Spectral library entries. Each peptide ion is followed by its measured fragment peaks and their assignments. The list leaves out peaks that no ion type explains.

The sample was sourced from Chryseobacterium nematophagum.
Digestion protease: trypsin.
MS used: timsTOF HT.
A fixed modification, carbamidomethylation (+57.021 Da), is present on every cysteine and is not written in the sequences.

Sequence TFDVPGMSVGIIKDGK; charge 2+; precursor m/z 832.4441
364.150: 100 b3
1201.660: 58 y12
1663.883: 57 precursor
601.333: 48 y12(2+)
463.220: 24 b4
730.448: 23 y7
447.259: 19 y4
435.222: 15 a4
916.546: 14 y9
1415.759: 11 y14
560.341: 11 y5
1105.617: 6 y11 M+1
1104.608: 5 y11
1183.646: 5 y12-18
221.132: 5 a2
651.367: 5 y13(2+) M+1
650.867: 4 y13(2+)
748.336: 4 b7
1047.591: 4 y10
346.140: 3 b3-18
708.384: 3 y14(2+)
592.328: 3 y12-18(2+)
319.163: 2 y3
829.516: 2 y8
817.353: 2 b8-18
592.820: 2 y12-17(2+)
373.152: 2 int PGMS
357.212: 2 int IKD
617.293: 2 b6
730.878: 2 b14(2+)
673.419: 1 y6
Confidence: confident